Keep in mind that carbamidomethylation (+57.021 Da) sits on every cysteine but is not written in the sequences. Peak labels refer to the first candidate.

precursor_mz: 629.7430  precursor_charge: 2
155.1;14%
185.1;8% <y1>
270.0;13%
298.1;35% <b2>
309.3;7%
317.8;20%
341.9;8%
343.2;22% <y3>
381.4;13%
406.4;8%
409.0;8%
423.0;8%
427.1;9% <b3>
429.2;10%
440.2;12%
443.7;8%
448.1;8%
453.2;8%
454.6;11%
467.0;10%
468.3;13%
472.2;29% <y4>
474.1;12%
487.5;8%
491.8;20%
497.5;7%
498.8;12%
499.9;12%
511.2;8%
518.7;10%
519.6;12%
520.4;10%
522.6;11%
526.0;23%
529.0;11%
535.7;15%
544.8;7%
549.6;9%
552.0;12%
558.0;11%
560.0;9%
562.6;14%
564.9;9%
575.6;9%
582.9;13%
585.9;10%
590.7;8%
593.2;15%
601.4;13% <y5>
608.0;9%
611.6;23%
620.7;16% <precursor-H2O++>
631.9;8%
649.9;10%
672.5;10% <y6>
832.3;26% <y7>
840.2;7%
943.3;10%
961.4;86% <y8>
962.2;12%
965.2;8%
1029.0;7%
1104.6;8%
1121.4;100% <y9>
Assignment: HCECAEEGTR[+10.0083] (prob. 99%)
PTMs: a heavy SILAC label on R10
Formula: C40[13C]6H73N13[15N]4O20S2
Calculated mass: 1257.4742 Da
Matched intensity: 38%
Cleavages seen: 8 of 9
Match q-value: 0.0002
Source protein: Cullin-associated NEDD8-dissociated protein 1 (CAND1, Q86VP6)
Residues: 939-948
Taxon: Homo sapiens
Neutral mass: 1257.471 Da

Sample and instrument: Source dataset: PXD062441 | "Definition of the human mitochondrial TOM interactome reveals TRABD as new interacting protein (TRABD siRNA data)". Sample from Homo sapiens. Sample details: strain: HEK293 Flp-In T-REx; material: whole cell lysate; medium: SILAC DMEM high glucose with 10% dialyzed FBS; time: 72 h after siRNA transfection; silac mix: TRABD siRNA versus non-targeting siRNA. Proteins were cut into peptides with trypsin. How were the spectra acquired? On Orbitrap Ascend, using HCD. Low-resolution MS/MS; allow 0.5 m/z on fragment masses.